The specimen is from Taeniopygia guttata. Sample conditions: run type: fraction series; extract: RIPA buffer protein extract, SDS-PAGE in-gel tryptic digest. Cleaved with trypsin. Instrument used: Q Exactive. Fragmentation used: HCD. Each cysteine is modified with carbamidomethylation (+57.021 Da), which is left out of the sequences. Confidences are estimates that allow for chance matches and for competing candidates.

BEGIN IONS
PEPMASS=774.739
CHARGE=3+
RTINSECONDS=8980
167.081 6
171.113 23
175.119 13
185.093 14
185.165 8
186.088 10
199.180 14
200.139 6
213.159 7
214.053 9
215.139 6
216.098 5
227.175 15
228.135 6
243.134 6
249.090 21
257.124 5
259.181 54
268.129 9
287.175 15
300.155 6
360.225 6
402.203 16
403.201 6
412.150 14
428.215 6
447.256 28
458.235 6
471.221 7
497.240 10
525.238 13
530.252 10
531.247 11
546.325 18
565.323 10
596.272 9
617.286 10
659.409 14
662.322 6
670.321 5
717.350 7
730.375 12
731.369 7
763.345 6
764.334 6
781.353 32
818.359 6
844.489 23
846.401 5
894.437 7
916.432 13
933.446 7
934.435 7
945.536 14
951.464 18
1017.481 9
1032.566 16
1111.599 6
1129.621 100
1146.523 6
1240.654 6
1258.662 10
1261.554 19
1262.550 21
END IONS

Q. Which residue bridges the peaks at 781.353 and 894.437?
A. A gap of 113.084 fits leucine or isoleucine (L/I), residue mass 113.084.

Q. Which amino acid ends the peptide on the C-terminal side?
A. K, that is, lysine.

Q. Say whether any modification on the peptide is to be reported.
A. Modified: yes (oxidation on M2).

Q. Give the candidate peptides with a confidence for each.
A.
* TM(+15.99)YIAGQIGLEPSTGQLVSGGVK: high, 99%

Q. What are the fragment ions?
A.
- 171.113: int IG
- 185.093: b2-CH4SO
- 185.165: int LV-CO
- 186.088: int GQ
- 213.159: int LV
- 215.139: int LE-CO
- 243.134: int LE
- 249.090: b2
- 257.124: int AGQ
- 300.155: int GLE
- 360.225: y4
- 412.150: b3
- 447.256: y5
- 471.221: int PSTGQ
- 497.240: a4
- 525.238: b4
- 546.325: y6
- 596.272: b5
- 659.409: y7
- 763.345: b7-H2O
- 764.334: b7-NH3
- 781.353: b7
- 844.489: y9
- 894.437: b8
- 933.446: b9-H2O
- 934.435: b9-NH3
- 945.536: y10
- 951.464: b9
- 1032.566: y11
- 1129.621: y12
- 1240.654: y13-H2O
- 1258.662: y13

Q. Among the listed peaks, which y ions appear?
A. y4, y5, y6, y7, y9, y10, y11, y12 and y13.

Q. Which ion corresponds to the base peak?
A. The ion observed at m/z 1129.621 is y12. It represents the last 12 residues (PSTGQLVSGGVK), charge 1+.

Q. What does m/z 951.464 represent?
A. The annotation at m/z 951.464 is b9, which stands for the first 9 residues (TMYIAGQIG), charge 1+.

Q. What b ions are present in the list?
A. b2, b3, b4, b5, b7, b8 and b9.